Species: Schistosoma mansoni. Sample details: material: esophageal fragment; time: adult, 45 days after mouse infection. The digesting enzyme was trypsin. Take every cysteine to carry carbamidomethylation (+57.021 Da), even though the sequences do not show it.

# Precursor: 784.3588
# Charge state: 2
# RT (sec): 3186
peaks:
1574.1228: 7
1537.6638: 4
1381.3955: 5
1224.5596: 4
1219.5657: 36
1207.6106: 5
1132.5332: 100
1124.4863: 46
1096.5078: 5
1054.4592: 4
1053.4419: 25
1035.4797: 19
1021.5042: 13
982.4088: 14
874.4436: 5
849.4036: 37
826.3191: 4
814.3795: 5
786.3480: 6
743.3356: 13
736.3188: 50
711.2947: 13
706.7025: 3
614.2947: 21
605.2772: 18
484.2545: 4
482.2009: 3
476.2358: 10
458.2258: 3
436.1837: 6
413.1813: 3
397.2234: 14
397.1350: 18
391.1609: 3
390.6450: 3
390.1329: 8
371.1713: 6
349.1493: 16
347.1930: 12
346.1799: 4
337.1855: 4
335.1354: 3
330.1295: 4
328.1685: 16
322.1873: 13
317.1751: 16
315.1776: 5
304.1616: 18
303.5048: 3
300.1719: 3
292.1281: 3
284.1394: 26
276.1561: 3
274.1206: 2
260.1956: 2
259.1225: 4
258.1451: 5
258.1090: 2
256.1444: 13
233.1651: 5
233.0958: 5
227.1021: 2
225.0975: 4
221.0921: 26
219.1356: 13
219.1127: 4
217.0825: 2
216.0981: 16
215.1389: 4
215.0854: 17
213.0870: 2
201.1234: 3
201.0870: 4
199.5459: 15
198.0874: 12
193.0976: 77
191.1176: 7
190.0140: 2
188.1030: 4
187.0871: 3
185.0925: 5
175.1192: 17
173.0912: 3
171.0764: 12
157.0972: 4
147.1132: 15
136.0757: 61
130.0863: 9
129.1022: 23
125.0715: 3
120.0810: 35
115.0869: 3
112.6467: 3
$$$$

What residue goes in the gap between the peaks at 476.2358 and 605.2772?
For a gap of 129.0414, the match is glutamate (E), with residue mass 129.0426.

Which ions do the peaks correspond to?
{"y1": 147.1132, "y2": 276.1561, "y3": 347.1930, "y4": 476.2358, "y5": 605.2772, "y6": 736.3188, "y7": 849.4036, "y8": 1035.4797, "y9": 1132.5332, "y10": 1219.5657, "b2": 221.0921, "b3": 349.1493, "b4": 436.1837, "y1-H2O": 129.1022, "y1-NH3": 130.0863, "y2-H2O": 258.1451, "y4-H2O": 458.2258, "a2": 193.0976, "internal SP-CO": 157.0972, "internal EA-CO": 173.0912, "internal SP": 185.0925, "internal QS-CO": 188.1030, "internal QS-H2O": 198.0874, "internal EA": 201.0870, "internal QS": 216.0981, "internal PW-CO": 256.1444, "internal PW": 284.1394, "internal YQ": 292.1281, "internal WL": 300.1719, "internal EEA": 330.1295, "internal SPW": 371.1713, "internal MEE": 390.1329, "internal PWL": 397.2234, "internal SPWL": 484.2545, "internal PWLMEE": 786.3480, "imm Y": 136.0757}

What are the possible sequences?
GYQSPWLMEEAEK, probability 0.99
Probably mixed in: MTLVAAGVDYEDER [z=2] - y1 175.1192, b2 233.0958, y2 304.1616, b3 346.1799, y5 711.2947, y6 826.3191, y8 982.4088, b10 1021.5042, y9 1053.4419, y10 1124.4863